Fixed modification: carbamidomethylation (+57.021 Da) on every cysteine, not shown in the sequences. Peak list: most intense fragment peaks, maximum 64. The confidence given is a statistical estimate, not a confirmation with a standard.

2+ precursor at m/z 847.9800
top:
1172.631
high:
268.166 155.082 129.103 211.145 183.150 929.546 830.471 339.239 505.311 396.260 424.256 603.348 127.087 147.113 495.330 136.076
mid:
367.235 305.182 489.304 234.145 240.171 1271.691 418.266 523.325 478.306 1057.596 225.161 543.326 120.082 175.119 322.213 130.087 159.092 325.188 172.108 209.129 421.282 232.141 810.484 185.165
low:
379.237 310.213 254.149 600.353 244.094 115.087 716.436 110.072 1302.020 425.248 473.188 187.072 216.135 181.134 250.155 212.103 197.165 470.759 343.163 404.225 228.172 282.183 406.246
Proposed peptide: GVGPLVN[Deamidated]QVNINALASK
Match confidence: 0.95
Could also be: none found
Modifications: deamidation on N7
Chemical formula: C74H127N21O24
Share of listed intensity explained: 72%
Cleavages seen: 12 of 16
Protein: Complement factor B (CFB, P00751)
Residues: 429-445
Organism: Homo sapiens
Measured neutral mass: 1693.945 Da
Labelled peaks:
- 127.087: internal-GP-CO
- 129.103: a(2)
- 130.087: y(1)-NH3
- 147.113: y(1)
- 155.082: internal-GP
- 183.150: internal-PL-CO
- 211.145: internal-PL
- 216.135: y(2)-H2O
- 234.145: y(2)
- 244.094: internal-N[Deamidated]Q
- 254.149: internal-VGP
- 268.166: internal-GPL
- 305.182: y(3)
- 310.213: internal-PLV
- 343.163: internal-VN[Deamidated]Q
- 367.235: internal-VGPL
- 396.260: a(5)
- 406.246: b(5)-H2O
- 418.266: y(4)
- 424.256: b(5)
- 489.304: y(5)
- 495.330: a(6)
- 505.311: b(6)-H2O
- 523.325: b(6)
- 603.348: y(6)
- 716.436: y(7)
- 830.471: y(8)
- 929.546: y(9)
- 1057.596: y(10)
- 1172.631: y(11)
- 1271.691: y(12)

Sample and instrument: Species: Homo sapiens. Frag. method: HCD.